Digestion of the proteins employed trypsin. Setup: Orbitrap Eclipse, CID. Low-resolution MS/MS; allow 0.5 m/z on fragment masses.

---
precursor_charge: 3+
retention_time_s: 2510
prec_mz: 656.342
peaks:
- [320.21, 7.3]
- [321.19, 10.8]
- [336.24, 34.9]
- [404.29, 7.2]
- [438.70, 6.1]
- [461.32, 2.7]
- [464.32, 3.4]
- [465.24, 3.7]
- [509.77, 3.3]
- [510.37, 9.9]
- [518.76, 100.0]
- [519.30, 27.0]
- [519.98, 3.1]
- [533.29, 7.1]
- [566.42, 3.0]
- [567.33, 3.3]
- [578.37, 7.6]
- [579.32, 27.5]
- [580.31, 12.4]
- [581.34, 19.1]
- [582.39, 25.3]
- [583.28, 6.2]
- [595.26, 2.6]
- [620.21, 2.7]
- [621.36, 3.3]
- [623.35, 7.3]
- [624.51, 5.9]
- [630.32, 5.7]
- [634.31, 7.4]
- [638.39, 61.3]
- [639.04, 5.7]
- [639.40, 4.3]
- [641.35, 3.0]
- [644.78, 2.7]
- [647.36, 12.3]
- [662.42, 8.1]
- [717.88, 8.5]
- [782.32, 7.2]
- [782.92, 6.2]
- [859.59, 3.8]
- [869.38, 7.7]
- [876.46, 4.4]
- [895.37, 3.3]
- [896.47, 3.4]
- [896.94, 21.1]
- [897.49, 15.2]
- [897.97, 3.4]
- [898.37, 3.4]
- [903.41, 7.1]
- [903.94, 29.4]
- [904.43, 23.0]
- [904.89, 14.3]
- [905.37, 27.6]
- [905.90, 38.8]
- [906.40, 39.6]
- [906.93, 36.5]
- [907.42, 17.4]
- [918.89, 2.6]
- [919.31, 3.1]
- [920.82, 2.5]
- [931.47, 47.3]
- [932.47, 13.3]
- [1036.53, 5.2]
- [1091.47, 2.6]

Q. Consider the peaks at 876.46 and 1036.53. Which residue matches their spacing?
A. The observed gap, 160.07, agrees with the residue mass of cysteine (C) with carbamidomethylation, 160.03.

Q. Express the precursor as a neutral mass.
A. In daltons, 1966.004, from (m/z − 1.00728) × 3.

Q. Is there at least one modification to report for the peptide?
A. Yes, list a TMTpro tag on the N-terminus, carbamidomethylation on C7 and a TMTpro tag on K10.

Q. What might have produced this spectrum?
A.
#1 [TMTpro]-VEEGPDC[Carbamidomethyl]PGK[TMTpro]DR (99%)

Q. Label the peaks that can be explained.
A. b1 at 404.29, y6++ at 518.76, b2 at 533.29, b9++ at 623.35, a3 at 634.31, b3 at 662.42, y10++ at 717.88, y5 at 876.46, b11++ at 896.94, b6 at 931.47, b6 isotope at 932.47, y6 at 1036.53, b7 at 1091.47

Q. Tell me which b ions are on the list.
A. b1, b2, b3, b6, b7, b9 and b11.

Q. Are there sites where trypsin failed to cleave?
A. Total missed: 1 (after K10).

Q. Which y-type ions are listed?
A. y5, y6 and y10.

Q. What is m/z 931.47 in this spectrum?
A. The ion at m/z 931.47 is b6, corresponding to the first 6 residues (VEEGPD), charge 1+.